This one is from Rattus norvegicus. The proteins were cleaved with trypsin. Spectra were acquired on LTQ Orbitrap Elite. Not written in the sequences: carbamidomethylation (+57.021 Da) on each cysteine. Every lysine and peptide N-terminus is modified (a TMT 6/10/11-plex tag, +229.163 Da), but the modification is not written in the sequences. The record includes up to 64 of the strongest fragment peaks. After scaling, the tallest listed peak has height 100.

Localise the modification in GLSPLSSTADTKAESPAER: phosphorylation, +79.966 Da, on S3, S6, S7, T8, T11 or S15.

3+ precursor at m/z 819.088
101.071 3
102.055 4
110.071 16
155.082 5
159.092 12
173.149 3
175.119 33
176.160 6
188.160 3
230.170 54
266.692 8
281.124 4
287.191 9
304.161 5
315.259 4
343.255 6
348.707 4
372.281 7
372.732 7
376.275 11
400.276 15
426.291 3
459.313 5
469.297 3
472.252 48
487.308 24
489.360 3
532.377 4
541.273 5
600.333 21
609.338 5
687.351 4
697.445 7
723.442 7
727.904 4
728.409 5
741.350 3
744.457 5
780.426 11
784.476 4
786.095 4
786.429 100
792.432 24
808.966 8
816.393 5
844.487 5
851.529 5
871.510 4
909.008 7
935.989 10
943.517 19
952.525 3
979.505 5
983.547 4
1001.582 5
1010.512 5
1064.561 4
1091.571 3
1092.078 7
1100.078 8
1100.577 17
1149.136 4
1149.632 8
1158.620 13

The peptide is GLSPLSSTADTKAES[Phospho]PAER; the site is S15. The ions b12^2 at 808.966, b13^2 at 844.487 and b14^2 at 909.008 fit S15 and not T11. The site that agrees with b12^2 at 808.966, b14^2 at 909.008 and b10 at 1158.620 is S15 and not T8. A modification at S15 accounts for b12^2 at 808.966, b14^2 at 909.008 and b10 at 1158.620, whereas one at S7 does not.

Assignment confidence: very high
Interpreted peaks: imm E at 102.055 | y1 at 175.119 | whole tag at 230.170 | b1 at 287.191 | y2 at 304.161 | a2 at 372.281 | b2 at 400.276 | a3 at 459.313 | b3-H2O at 469.297 | y4 at 472.252 | b3 at 487.308 | y5-H3PO4 at 541.273 | y9-H3PO4^2 at 600.333 | b5 at 697.445 | y7-H3PO4 at 741.350 | b6 at 784.476 | precursor-H3PO4^3 at 786.429 | b12^2 at 808.966 | b13^2 at 844.487 | b7 at 871.510 | b14^2 at 909.008 | y16-H3PO4^2 at 935.989 | b15-H3PO4^2 at 943.517 | y17-H3PO4^2 at 979.505 | b18-H3PO4^2 at 1092.078 | b10 at 1158.620